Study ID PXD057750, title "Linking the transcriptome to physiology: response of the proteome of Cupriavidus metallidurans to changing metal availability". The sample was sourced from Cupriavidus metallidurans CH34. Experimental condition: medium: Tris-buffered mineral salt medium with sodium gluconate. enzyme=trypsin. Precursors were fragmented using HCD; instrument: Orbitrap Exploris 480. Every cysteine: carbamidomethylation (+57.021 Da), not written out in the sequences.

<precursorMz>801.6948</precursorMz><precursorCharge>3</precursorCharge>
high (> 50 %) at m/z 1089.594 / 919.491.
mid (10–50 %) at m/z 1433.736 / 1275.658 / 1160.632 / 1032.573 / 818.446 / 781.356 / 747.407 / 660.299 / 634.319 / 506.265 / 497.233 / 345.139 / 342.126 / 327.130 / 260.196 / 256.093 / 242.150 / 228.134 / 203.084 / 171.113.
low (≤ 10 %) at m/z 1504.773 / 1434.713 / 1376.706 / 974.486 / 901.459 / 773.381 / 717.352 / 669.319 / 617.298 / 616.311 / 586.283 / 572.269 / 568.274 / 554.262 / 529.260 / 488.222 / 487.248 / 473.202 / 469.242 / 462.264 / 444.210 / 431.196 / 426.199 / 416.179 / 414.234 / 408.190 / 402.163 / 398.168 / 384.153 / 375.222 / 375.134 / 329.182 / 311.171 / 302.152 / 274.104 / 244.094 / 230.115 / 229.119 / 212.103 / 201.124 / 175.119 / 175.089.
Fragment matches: y1 175.119; y4 462.264; y6 634.319; y7 781.356; b2 203.084; b3 302.152; b4 431.196; y6-H2O 616.311; y6-NH3 617.298; y7-CH4SO 717.352; y10-CH4SO 974.486; a2 175.089
Ranking:
1) MAVEVETPEDYTGTVM(+15.99)GDLSSR | fairly confident
Modified residues: oxidation on M16
Theoretical neutral mass: 2402.0618 Da
Precursor mass error: +0.3 ppm
Explained intensity: 14%
Cleavages seen: 7 of 21
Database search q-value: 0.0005
Source protein: Elongation factor G 1 (fusA1, Q1LI29)
Protein positions: 614-635
Taxon: Cupriavidus metallidurans
Peptide ends: one end was not made by the enzyme
Stretches of unproven order: M1-A2, V5-V15, G17-D18, L19-S21